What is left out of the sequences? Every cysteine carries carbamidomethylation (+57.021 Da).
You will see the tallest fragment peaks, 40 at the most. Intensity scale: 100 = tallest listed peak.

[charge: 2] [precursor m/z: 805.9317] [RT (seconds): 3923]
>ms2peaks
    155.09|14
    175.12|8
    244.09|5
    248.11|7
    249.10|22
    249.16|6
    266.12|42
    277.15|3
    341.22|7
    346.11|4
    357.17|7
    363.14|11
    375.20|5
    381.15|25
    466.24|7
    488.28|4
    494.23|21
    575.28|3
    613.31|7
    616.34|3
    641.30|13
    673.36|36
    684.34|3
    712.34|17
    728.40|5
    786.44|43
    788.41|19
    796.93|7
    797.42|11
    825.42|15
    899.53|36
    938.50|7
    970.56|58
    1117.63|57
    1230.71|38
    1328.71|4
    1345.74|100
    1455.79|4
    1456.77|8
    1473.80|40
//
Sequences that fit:
1. HQDLFAILGQLAER	0.99
Theoretical neutral mass: 1609.8576 Da
Bond coverage: 12 of 13
Measured neutral mass: 1609.849 Da
Peak labels: 175.12 (y1), 244.09 (QD internal), 248.11 (b2-18), 249.10 (b2-17), 266.12 (b2), 357.17 (QDL internal), 363.14 (b3-18), 375.20 (y3), 381.15 (b3), 466.24 (a4), 488.28 (y4), 494.23 (b4), 613.31 (a5), 616.34 (y5), 641.30 (b5), 673.36 (y6), 684.34 (a6), 712.34 (b6), 728.40 (y13-18(2+)), 786.44 (y7), 796.93 (prec-18(2+)), 797.42 (prec-17(2+)), 825.42 (b7), 899.53 (y8), 938.50 (b8), 970.56 (y9), 1117.63 (y10), 1230.71 (y11), 1328.71 (y12-17), 1345.74 (y12), 1455.79 (y13-18), 1456.77 (y13-17), 1473.80 (y13)

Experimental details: Digestion enzyme: trypsin. Peptides were fragmented with HCD and the spectra were recorded on Orbitrap Fusion Lumos.